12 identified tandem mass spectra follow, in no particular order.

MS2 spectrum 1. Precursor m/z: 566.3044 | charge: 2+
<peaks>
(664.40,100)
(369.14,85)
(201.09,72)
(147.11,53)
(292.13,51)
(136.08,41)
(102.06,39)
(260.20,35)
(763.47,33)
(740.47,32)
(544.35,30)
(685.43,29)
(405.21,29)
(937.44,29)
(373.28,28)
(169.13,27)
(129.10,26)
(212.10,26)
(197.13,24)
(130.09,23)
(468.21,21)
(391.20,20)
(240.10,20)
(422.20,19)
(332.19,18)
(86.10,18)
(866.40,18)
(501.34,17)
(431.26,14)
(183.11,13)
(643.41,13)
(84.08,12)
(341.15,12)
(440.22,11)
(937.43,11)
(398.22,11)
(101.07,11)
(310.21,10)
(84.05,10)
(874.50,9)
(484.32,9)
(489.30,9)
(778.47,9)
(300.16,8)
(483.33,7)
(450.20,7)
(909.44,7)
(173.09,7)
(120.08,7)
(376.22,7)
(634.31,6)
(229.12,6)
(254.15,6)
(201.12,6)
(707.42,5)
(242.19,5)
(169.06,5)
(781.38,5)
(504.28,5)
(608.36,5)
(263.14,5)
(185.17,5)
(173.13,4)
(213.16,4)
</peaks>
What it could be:
1) (-17.03)-QGAEVYQILK [firm, 99%]
Calculated mass: 1130.5972 Da
Error: -2.6 ppm
Protein: Enolase (SMACR_00379, A0A8S8ZQ61)
Species: Sordaria macrospora
Peak identities: y5 at 664.40; b4 at 369.14; int(AE) at 201.09; y1 at 147.11; int(YQ) at 292.13; immonium Y at 136.08; immonium E at 102.06; y2 at 260.20; y6 at 763.47; int(YQI) at 405.21; y3 at 373.28; y1-H2O at 129.10; a3 at 212.10; y1-NH3 at 130.09; b5 at 468.21; int(VYQ) at 391.20; b3 at 240.10; immonium L/I at 86.10; y4 at 501.34; immonium K-NH3 at 84.08; a4 at 341.15; a5 at 440.22; immonium Q at 101.07; a1 at 84.05; y7-H2O at 874.50; y4-NH3 at 484.32; int(AEV) at 300.16; y4-H2O at 483.33; b5-H2O at 450.20; int(AE-CO) at 173.09; int(EV) at 229.12; int(EV-CO) at 201.12; y2-H2O at 242.19; b2 at 169.06; int(VYQI) at 504.28; int(VY) at 263.14

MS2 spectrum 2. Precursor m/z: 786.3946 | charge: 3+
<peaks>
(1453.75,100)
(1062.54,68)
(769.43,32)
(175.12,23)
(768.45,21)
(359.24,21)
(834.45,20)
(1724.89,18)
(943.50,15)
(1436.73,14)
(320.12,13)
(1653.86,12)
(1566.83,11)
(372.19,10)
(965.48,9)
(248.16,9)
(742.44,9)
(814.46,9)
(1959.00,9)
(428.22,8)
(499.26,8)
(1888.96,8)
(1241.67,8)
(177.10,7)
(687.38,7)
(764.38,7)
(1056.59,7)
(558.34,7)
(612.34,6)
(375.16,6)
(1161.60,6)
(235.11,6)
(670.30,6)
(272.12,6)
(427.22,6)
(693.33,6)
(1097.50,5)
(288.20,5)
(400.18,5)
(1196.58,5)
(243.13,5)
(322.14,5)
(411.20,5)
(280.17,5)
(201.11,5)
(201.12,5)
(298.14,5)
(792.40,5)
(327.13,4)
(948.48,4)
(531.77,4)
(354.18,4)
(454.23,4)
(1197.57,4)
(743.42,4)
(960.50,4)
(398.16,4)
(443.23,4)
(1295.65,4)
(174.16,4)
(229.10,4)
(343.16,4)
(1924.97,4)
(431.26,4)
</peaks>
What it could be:
1) GFDIAGVEGHNVVPMFEAALQR [good, 90%]
Calculated mass: 2356.1634 Da
Error: -0.6 ppm
Protein: Phosphotransferase (SMACR_05818, A0A8S8ZJH6)
Species: Sordaria macrospora
Peak identities: y9 at 1062.54; y1 at 175.12; y7 at 834.45; b3 at 320.12; y8 at 965.48; a2 at 177.10; y6 at 687.38; y5 at 558.34; y10 at 1161.60; int(EAA) at 272.12; b11 at 1097.50; b12 at 1196.58; y9(2+) at 531.77; b13 at 1295.65; int(GVEG) at 343.16; y18 at 1924.97

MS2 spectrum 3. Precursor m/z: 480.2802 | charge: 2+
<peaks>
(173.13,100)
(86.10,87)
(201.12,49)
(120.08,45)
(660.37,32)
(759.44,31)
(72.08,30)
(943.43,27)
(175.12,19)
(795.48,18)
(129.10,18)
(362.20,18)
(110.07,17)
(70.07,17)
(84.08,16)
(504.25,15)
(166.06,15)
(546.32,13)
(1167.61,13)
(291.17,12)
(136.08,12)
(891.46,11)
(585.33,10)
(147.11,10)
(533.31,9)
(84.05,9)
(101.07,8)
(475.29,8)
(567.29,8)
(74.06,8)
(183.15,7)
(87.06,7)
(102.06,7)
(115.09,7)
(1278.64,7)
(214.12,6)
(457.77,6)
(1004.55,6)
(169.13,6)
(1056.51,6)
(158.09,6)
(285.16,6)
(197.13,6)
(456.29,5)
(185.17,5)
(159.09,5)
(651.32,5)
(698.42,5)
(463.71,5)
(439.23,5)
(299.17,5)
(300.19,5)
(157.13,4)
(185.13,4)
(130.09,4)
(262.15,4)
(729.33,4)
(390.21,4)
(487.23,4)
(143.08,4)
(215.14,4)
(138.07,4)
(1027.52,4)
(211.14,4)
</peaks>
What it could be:
1) SLVNALAGSK [firm, 99%]
Calculated mass: 958.5447 Da
Error: +1.1 ppm
Protein: Dipeptidyl-peptidase V (SMACR_04565, A0A8S9A5Q7)
Species: Sordaria macrospora
Peak identities: a2 at 173.13; immonium L/I at 86.10; b2 at 201.12; y7 at 660.37; y8 at 759.44; immonium V at 72.08; y1-H2O at 129.10; y4 at 362.20; immonium K-NH3 at 84.08; y6 at 546.32; y3 at 291.17; y1 at 147.11; y5 at 475.29; immonium N at 87.06; int(VN) at 214.12; int(VNA) at 285.16; int(NAL) at 299.17; b3 at 300.19; int(AL-CO) at 157.13; int(AL) at 185.13; y1-NH3 at 130.09

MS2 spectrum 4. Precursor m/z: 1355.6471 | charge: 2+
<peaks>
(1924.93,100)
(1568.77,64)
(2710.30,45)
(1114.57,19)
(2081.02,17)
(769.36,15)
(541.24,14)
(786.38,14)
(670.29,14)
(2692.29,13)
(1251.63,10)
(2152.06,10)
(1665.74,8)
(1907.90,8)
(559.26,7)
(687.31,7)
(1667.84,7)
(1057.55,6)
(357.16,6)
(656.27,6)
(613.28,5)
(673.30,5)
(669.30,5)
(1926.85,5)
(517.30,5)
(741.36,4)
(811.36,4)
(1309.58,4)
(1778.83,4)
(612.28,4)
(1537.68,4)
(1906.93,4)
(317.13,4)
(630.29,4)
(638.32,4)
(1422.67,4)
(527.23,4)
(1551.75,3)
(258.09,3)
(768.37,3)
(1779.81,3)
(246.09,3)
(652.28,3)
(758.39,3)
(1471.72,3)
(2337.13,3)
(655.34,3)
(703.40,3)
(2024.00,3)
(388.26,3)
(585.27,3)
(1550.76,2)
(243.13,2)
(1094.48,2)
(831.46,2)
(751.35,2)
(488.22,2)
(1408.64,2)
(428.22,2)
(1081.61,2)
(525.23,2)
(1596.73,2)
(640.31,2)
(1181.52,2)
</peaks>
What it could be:
1) EIMNAAGVPC(+57.02)VPGYHGPEQSVEQLK [firm, 99%]
Calculated mass: 2709.2891 Da
Error: -3.5 ppm
Protein: Uncharacterized protein (SMACR_01282, A0A8S8ZXI4)
Species: Sordaria macrospora
Peak identities: y17 at 1924.93; y14 at 1568.77; prec at 2710.30; y10 at 1114.57; y19 at 2081.02; b8-NH3 at 769.36; b5-H2O at 541.24; b8 at 786.38; b7-NH3 at 670.29; y11 at 1251.63; y20 at 2152.06; y17-NH3 at 1907.90; b5 at 559.26; b7 at 687.31; y15 at 1667.84; y9 at 1057.55; int(VPC(+57.02)) at 357.16; b7-H2O at 669.30; y4 at 517.30; b6-H2O at 612.28; int(MNA) at 317.13; b6 at 630.29; y14-NH3 at 1551.75; int(PC(+57.02)) at 258.09; b8-H2O at 768.37; int(MN) at 246.09; a8 at 758.39; y13 at 1471.72; y22 at 2337.13; y6 at 703.40; y18 at 2024.00; y3 at 388.26; y14-H2O at 1550.76; b2 at 243.13; y7 at 831.46; b4 at 488.22; b15 at 1596.73

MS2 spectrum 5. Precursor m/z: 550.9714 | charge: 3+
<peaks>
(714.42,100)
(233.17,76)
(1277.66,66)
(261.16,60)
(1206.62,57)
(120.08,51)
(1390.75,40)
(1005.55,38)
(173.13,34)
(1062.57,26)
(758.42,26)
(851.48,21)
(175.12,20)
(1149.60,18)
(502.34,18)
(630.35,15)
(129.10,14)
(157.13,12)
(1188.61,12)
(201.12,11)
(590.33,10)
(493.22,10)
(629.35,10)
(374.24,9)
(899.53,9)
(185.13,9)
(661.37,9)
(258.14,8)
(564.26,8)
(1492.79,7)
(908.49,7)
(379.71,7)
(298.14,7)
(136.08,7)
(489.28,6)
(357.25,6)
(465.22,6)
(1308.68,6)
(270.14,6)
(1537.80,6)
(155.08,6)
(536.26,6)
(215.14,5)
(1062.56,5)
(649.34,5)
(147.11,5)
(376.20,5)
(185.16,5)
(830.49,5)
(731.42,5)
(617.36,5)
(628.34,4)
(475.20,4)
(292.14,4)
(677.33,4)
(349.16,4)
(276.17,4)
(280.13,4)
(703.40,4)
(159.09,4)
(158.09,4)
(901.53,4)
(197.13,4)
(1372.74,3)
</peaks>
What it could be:
1) IFLAGSGPGHPDLLTR [firm, 99%]
Calculated mass: 1649.8889 Da
Error: +2.1 ppm
Protein: Uncharacterized protein (SMACR_01291, A0A8S8ZZR1)
Species: Sordaria macrospora
Peak identities: y6 at 714.42; a2 at 233.17; y13 at 1277.66; b2 at 261.16; y12 at 1206.62; immonium F at 120.08; y14 at 1390.75; y9 at 1005.55; y10 at 1062.57; y7 at 851.48; y1 at 175.12; y11 at 1149.60; y4 at 502.34; int(LA-CO) at 157.13; y12-H2O at 1188.61; b3 at 374.24; int(LA) at 185.13; y8 at 908.49; y15 at 1537.80; int(GP) at 155.08; int(LT) at 215.14; y5 at 617.36; b7-H2O at 628.34; int(PGH) at 292.14; int(GPGH) at 349.16; y2 at 276.17; y1-NH3 at 158.09; int(LT-H2O) at 197.13; y14-H2O at 1372.74

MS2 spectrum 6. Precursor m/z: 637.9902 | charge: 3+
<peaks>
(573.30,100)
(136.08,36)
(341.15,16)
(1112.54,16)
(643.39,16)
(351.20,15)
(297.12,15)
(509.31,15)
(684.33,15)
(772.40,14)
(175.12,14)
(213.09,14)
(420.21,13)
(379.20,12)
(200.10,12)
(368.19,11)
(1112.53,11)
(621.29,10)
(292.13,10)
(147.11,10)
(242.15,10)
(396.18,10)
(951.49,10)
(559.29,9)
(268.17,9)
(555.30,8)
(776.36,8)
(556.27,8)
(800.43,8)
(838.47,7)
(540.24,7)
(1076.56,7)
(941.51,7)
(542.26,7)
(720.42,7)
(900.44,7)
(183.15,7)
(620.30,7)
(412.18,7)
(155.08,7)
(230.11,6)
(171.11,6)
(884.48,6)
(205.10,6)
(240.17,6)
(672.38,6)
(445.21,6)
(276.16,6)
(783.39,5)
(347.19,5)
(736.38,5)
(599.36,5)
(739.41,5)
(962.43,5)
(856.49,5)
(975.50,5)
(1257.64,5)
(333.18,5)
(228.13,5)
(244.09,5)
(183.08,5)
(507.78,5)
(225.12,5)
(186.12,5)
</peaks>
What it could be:
1) IQGPIYQPDQAQPGTGNK [good, 90%]
Calculated mass: 1910.9486 Da
Error: +0.1 ppm
Protein: Importin N-terminal domain-containing protein (SMACR_02502, A0A8S8ZG42)
Species: Sordaria macrospora
Peak identities: y6 at 573.30; immonium Y at 136.08; int(QPD) at 341.15; b5 at 509.31; y7-NH3 at 684.33; y8 at 772.40; int(PD) at 213.09; b4-NH3 at 379.20; int(QA) at 200.10; y11 at 1112.53; int(YQ) at 292.13; y1 at 147.11; b2 at 242.15; int(GPI) at 268.17; y6-H2O at 555.30; y6-NH3 at 556.27; b7 at 800.43; int(PDQAQ) at 540.24; int(GP) at 155.08; y5-NH3(2+) at 230.11; b6 at 672.38; b7-NH3 at 783.39; int(DQ) at 244.09; b2-NH3 at 225.12

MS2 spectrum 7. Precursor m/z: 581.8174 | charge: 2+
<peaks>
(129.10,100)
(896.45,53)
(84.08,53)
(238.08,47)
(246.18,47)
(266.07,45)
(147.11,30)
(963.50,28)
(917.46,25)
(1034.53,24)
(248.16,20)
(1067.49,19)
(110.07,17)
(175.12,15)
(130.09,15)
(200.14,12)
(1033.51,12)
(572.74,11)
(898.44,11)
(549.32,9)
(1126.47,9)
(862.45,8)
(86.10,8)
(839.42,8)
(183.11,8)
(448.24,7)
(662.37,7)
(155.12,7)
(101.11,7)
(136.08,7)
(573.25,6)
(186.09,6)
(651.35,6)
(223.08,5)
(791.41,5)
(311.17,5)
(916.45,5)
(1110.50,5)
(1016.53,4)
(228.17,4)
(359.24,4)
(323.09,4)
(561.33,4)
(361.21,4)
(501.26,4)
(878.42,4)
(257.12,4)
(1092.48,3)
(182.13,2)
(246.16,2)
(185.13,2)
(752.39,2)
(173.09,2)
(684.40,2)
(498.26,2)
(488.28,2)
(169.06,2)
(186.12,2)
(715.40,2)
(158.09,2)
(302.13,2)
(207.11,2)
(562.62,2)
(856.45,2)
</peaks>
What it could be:
1) KATAETLSDVK [firm, 99%]
Calculated mass: 1161.6241 Da
Error: -3.3 ppm
Protein: PRO22 (pro22, A0A8S8ZZ05)
Species: Sordaria macrospora
Peak identities: y1-H2O at 129.10; immonium K-NH3 at 84.08; y2 at 246.18; y1 at 147.11; y9 at 963.50; b9 at 917.46; y10 at 1034.53; y1-NH3 at 130.09; b2 at 200.14; y8 at 862.45; immonium L/I at 86.10; b2-NH3 at 183.11; y4 at 448.24; y6 at 662.37; a1 at 101.11; y7 at 791.41; b10 at 1016.53; y2-H2O at 228.17; y5 at 561.33; y3 at 361.21; b5 at 501.26; b2-H2O at 182.13; b7 at 715.40; int(TAE) at 302.13

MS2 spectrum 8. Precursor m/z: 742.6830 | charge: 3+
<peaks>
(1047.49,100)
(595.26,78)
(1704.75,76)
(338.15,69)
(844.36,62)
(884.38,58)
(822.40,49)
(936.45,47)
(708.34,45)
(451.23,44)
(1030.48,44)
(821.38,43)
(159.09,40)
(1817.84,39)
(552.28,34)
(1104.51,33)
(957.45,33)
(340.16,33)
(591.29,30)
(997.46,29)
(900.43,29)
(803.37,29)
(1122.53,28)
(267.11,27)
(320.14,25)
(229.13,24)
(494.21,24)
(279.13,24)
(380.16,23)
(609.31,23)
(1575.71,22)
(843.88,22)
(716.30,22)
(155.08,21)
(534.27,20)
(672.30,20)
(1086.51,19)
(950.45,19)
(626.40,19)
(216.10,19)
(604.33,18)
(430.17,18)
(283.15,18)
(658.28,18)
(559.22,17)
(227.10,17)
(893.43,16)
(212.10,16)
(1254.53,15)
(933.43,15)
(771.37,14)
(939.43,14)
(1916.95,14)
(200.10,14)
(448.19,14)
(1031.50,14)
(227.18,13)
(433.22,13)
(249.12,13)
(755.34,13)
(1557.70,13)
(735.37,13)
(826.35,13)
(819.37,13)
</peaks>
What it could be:
1) EHYSQAQLFWNSMSQIEK [firm, 99%]
Calculated mass: 2225.0212 Da
Error: +2.7 ppm
Protein: Catalase (SMACR_04557, A0A8S8ZIV8)
Species: Sordaria macrospora
Peak identities: b7 at 844.36; y7 at 822.40; y8 at 936.45; immonium W at 159.09; b9 at 1104.51; b8 at 957.45; y9 at 1122.53; b2 at 267.11; b6 at 716.30; y5 at 604.33; b3 at 430.17; b8-H2O at 939.43; y6 at 735.37; b7-H2O at 826.35

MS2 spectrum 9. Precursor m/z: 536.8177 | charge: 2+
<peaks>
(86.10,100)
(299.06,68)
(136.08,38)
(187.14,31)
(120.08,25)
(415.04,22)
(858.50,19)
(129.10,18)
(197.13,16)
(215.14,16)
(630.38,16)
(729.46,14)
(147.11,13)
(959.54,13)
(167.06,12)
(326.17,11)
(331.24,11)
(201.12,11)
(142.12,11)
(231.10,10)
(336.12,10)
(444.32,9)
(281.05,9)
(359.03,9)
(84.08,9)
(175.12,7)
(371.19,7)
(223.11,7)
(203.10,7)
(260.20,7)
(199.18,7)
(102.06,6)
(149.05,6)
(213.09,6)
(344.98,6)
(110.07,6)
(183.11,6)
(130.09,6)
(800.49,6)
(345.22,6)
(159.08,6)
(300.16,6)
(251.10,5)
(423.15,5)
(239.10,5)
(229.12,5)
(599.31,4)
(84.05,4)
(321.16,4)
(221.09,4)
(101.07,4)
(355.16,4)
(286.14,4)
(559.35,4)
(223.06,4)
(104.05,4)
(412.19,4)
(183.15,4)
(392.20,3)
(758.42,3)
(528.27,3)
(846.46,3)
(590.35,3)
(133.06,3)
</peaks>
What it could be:
1) ITEVADIALK [firm, 99%]
Calculated mass: 1071.6176 Da
Error: +3.0 ppm
Protein: phenylalanine--tRNA ligase (SMACR_05125, A0A8S8ZUV8)
Species: Sordaria macrospora
Peak identities: immonium L/I at 86.10; a2 at 187.14; y8 at 858.50; y1-H2O at 129.10; b2-H2O at 197.13; b2 at 215.14; y6 at 630.38; y7 at 729.46; y1 at 147.11; y9 at 959.54; b3-H2O at 326.17; y3 at 331.24; y4 at 444.32; immonium K-NH3 at 84.08; int(ADIA) at 371.19; y2 at 260.20; immonium E at 102.06; y1-NH3 at 130.09; int(EVA) at 300.16; immonium E-H2O at 84.05; int(VAD) at 286.14; y5 at 559.35

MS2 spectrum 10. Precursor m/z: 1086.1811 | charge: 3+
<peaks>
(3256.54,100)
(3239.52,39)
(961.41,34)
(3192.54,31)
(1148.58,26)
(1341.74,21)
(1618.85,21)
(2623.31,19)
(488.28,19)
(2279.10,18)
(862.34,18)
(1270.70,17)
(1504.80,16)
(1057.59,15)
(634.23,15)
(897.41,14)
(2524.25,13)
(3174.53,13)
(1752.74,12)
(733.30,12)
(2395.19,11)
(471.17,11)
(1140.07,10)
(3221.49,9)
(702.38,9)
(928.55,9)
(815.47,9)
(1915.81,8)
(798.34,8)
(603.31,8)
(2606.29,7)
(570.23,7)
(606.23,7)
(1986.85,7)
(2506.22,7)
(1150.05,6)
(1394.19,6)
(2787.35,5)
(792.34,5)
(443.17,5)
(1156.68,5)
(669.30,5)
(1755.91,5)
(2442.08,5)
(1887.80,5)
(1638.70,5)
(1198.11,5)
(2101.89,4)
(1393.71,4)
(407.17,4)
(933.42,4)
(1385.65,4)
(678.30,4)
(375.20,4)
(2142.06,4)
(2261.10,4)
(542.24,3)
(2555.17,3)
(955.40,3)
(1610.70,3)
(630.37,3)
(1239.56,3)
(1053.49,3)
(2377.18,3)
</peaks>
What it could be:
1) M(+15.99)ADHYVEVPGGTNNHNYANVELIVDIAER [good, 95%]
Calculated mass: 3255.5255 Da
Error: -1.2 ppm
Protein: Biotin carboxylase (SMACR_09567, A0A8S8ZG96)
Species: Sordaria macrospora
Peak identities: prec at 3256.54; b8 at 961.41; y21(2+) at 1148.58; y12 at 1341.74; y14 at 1618.85; y24 at 2623.31; y4 at 488.28; y21-NH3 at 2279.10; b7 at 862.34; y11 at 1270.70; y13 at 1504.80; y9 at 1057.59; b5 at 634.23; b8-CH4SO at 897.41; y23 at 2524.25; b16 at 1752.74; b6 at 733.30; y22 at 2395.19; b4 at 471.17; y21-NH3(2+) at 1140.07; y6 at 702.38; y8 at 928.55; y7 at 815.47; b17 at 1915.81; b7-CH4SO at 798.34; y5 at 603.31; y24-NH3 at 2606.29; b5-CH4SO at 570.23; a5 at 606.23; b18 at 1986.85; y23-H2O at 2506.22; a4 at 443.17; b6-CH4SO at 669.30; y15 at 1755.91; b22 at 2442.08; a17 at 1887.80; b15 at 1638.70; y22(2+) at 1198.11; b4-CH4SO at 407.17; a8 at 933.42; y3 at 375.20; y19 at 2142.06; b23 at 2555.17; a15 at 1610.70; y22-H2O at 2377.18

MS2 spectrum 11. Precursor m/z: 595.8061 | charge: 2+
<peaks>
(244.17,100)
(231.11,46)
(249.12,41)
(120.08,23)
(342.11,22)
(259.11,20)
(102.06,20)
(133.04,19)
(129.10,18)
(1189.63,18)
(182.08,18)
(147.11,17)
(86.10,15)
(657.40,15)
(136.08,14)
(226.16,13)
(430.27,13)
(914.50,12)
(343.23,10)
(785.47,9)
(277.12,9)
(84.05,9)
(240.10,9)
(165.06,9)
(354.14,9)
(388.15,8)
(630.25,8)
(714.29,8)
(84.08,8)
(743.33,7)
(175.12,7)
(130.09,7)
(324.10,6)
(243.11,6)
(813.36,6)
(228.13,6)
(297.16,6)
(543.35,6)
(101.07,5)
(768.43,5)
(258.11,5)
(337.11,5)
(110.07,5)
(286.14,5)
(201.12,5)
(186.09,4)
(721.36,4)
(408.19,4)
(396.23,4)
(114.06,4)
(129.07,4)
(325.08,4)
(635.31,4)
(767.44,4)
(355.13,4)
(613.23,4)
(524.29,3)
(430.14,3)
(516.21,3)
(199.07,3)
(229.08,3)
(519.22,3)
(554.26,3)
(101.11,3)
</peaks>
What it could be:
1) EFEQNLSVPK [firm, 99%]
Calculated mass: 1189.5979 Da
Error: -0.2 ppm
Protein: Dienelactone hydrolase domain-containing protein (SMACR_05023, A0A8S9A2Q1)
Species: Sordaria macrospora
Peak identities: y2 at 244.17; a2 at 249.12; immonium F at 120.08; b2-H2O at 259.11; a1 at 102.06; y1-H2O at 129.10; y1 at 147.11; immonium L/I at 86.10; y6 at 657.40; y2-H2O at 226.16; y4 at 430.27; y8 at 914.50; y3 at 343.23; b2 at 277.12; immonium E-H2O at 84.05; int(EQ-H2O) at 240.10; b3-H2O at 388.15; b5-H2O at 630.25; immonium K-NH3 at 84.08; b6-H2O at 743.33; y1-NH3 at 130.09; int(QN) at 243.11; int(NL) at 228.13; y5 at 543.35; immonium Q at 101.07; y7-NH3 at 768.43; int(EQ) at 258.11; int(LS) at 201.12; y7-H2O at 767.44; b4-H2O at 516.21; immonium K at 101.11

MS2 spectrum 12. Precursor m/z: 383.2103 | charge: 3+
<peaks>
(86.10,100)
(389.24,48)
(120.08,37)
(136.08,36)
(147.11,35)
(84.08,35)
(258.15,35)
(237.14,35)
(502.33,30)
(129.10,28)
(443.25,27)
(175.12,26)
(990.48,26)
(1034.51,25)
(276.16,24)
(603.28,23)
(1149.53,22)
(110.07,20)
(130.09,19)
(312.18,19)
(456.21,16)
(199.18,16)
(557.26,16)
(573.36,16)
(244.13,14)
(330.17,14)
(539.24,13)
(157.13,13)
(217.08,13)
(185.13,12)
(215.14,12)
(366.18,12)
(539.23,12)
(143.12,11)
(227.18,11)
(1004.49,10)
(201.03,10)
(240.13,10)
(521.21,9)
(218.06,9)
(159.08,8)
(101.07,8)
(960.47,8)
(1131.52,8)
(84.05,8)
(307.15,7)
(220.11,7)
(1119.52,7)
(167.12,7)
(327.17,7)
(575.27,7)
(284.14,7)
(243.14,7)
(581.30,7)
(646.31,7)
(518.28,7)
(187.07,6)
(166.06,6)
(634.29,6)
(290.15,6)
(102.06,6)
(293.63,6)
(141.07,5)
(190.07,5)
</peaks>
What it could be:
1) KDETTALLEK [firm, 99%]
Calculated mass: 1146.6132 Da
Error: -3.6 ppm
Protein: Elongation factor 2 (SMACR_00852, A0A8S9A7J5)
Species: Sordaria macrospora
Peak identities: immonium L/I at 86.10; y3 at 389.24; y1 at 147.11; immonium K-NH3 at 84.08; y2-H2O at 258.15; y4 at 502.33; y1-H2O at 129.10; y2 at 276.16; y1-NH3 at 130.09; b4-H2O at 456.21; b5-H2O at 557.26; y5 at 573.36; b2 at 244.13; immonium E-H2O at 84.05; b5 at 575.27; b6 at 646.31; immonium E at 102.06

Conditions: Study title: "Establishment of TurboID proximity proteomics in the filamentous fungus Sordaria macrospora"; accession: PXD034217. Taxonomy: Sordaria macrospora. The peptides come from proteins digested with trypsin. Tandem mass spectra were obtained on Q Exactive HF. Note that fragments of known charge are reported as if singly charged.